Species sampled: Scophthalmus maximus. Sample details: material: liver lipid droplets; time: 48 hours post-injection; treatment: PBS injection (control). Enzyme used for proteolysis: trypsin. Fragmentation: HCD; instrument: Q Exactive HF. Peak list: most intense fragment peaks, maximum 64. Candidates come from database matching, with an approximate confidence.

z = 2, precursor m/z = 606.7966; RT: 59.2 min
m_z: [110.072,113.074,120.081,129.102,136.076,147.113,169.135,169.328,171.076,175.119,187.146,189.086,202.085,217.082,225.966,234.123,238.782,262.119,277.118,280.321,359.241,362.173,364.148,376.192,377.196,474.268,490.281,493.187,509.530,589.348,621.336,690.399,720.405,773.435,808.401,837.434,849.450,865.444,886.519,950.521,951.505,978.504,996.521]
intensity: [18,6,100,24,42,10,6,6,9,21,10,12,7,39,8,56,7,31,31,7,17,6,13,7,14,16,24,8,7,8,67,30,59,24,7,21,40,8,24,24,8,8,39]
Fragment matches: y1 +R 175.12 | y3 +AL 359.24 | y4 +D 474.27 | y5 +F 621.34 | y6 +V 720.41 | y7 +E 849.45 | y8 +F 996.52 | b2 +TD 217.08 | b3 +F 364.15 | y8-H2O 978.50 | a2 189.09 | FE internal 277.12 | VFD internal 362.17 | imm. F 120.08
Top candidate: TDFEVFDALR (99%)
PTMs: none; Chemical formula: C55H81N13O18; Calculated mass: 1211.5823 Da; Error: -3.0 ppm; Intensity explained: 50%; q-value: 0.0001; Order not shown by the fragments: T1-D2, A8-L9